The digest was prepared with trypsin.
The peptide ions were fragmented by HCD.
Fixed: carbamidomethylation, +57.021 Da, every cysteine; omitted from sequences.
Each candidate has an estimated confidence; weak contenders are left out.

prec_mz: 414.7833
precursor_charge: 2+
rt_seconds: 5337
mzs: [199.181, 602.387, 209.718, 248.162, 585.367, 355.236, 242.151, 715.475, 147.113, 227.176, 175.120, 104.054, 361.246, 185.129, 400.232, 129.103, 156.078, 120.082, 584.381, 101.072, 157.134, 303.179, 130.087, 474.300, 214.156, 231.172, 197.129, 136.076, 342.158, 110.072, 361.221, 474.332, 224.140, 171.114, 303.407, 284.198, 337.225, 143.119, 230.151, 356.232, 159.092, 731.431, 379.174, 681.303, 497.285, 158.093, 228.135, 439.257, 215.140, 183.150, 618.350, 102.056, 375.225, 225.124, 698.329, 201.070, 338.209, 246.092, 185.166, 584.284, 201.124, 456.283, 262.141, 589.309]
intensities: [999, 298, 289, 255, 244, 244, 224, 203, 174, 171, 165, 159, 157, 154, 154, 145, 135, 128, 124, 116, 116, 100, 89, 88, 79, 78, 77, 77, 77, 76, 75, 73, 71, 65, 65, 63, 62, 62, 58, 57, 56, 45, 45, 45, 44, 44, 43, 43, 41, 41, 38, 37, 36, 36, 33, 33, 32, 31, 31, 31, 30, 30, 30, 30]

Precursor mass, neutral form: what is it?
It is 827.552 Da, since (m/z − 1.00728) × 2 gives that value.

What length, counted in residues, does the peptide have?
7 amino acid residues.

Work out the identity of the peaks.
y(1) +K = 147.113 | y(2) +T = 248.162 | y(3) +I = 361.246 | y(4) +L = 474.332 | y(5) +Q = 602.387 | y(6) +I = 715.475 | b(2) +LI = 227.176 | b(3) +Q = 355.236 | y(1)-H2O = 129.103 | y(1)-NH3 = 130.087 | y(2)-H2O = 230.151 | y(5)-H2O = 584.381 | y(5)-NH3 = 585.367 | b(3)-H2O = 337.225 | b(3)-NH3 = 338.209 | a(2) = 199.181 | internal-IT-H2O = 197.129 | internal-IQ-CO = 214.156 | internal-IT = 215.140 | internal-IQ = 242.151 | internal-QLIT = 456.283 | imm. Q = 101.072

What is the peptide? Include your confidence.
LIQLITK - 0.98

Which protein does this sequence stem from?
Tafazzin (Taz, Q9V6G5), residues 169 to 175; it is shared, with other genes numbering 6.